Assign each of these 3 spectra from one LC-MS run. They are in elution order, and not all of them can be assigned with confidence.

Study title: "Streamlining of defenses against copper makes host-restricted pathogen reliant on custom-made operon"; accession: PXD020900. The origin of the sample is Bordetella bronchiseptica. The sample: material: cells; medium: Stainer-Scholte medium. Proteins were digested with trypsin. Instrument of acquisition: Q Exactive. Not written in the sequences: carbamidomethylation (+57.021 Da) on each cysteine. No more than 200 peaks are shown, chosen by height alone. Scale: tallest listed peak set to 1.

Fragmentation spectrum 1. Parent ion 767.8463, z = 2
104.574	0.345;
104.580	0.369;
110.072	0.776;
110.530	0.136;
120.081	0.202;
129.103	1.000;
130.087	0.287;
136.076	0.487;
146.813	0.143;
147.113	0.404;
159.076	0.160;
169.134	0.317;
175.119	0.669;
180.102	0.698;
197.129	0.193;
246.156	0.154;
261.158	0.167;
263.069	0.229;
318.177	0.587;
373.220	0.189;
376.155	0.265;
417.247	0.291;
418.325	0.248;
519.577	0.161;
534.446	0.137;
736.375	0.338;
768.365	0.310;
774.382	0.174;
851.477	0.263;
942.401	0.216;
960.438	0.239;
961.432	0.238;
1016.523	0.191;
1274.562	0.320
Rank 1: LM[Oxidation]DAQDAAEQEAAR
How sure: high, 85%
Could also be: something else (very low, 15%)
Chemical formula: C60H99N19O26S | Mass error: +3.3 ppm | Order not fixed by the main ion series: L1-M2, A4-Q5, D6-A7, A8-A12
Annotated peaks: y1 +R = 175.12, y2 +A = 246.16, y7 = 774.38, y9 +DA = 960.44, y12 +DAQ = 1274.56, b3 +LM[Oxidation]D = 376.16, b2-CH4SO = 197.13

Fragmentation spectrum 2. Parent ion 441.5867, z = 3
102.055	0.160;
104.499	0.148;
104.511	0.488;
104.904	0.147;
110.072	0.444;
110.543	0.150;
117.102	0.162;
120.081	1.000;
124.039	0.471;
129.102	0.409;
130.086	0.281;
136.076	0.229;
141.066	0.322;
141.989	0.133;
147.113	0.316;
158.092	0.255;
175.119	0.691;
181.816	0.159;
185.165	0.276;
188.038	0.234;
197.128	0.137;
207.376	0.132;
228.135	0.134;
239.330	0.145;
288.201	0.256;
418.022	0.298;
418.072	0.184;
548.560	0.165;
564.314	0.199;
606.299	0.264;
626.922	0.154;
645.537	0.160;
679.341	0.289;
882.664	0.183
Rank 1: no reliable match

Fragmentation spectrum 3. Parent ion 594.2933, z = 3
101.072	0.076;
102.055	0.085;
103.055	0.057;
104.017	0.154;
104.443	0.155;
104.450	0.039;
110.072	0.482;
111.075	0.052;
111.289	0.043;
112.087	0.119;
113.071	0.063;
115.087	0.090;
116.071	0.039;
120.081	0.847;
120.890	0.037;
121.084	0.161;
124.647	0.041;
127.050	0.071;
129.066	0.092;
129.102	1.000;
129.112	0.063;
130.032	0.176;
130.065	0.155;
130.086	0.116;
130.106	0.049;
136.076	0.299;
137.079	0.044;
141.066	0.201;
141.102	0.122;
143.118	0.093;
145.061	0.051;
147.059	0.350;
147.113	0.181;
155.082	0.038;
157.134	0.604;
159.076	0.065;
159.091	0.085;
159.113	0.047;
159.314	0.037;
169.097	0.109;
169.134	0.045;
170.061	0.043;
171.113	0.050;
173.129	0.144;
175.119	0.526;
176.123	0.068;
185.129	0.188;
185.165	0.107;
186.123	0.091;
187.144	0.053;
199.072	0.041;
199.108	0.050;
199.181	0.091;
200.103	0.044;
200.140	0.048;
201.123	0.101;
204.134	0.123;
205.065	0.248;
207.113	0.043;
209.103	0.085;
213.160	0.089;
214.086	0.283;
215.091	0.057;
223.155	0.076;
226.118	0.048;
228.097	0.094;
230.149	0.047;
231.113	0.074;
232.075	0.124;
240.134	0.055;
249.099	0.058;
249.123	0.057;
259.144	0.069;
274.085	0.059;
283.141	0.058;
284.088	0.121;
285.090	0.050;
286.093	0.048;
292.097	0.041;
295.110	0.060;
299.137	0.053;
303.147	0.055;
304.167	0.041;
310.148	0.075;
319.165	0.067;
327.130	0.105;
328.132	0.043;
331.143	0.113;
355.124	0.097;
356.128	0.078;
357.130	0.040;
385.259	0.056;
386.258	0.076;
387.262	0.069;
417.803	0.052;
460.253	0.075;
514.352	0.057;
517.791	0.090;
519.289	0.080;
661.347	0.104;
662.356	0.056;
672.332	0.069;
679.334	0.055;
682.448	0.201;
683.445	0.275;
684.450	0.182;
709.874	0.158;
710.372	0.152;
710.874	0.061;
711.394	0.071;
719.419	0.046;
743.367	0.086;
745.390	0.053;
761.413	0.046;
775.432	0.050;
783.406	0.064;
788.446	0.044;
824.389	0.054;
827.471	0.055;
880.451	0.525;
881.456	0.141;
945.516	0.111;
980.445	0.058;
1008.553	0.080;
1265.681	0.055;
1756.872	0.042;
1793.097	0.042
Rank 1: M[Oxidation]GSAPATDQLYEAVRR
How sure: high, 90%
Chemical formula: C74H121N23O26S | Mass error: +0.4 ppm | Order not fixed by the main ion series: M1-G2, A6-D8, Q9-R15
Annotated peaks: y1 +R = 175.12, y8++ = 517.79, y11++ +ATD = 661.35, y12++ +P = 709.87, y13++ +A = 745.39, b2 +M[Oxidation]G = 205.07, b3 +S = 292.10, b2-CH4SO = 141.07, b3-CH4SO = 228.10, b3-H2O = 274.09, b4-CH4SO = 299.14, immonium Q = 101.07, immonium E = 102.06, immonium R-NH3 = 112.09, immonium R = 129.11, immonium Y = 136.08, immonium Y iso1 = 137.08, y1 iso1 = 176.12, y12++ iso1 = 710.37, y12++ iso2 = 710.87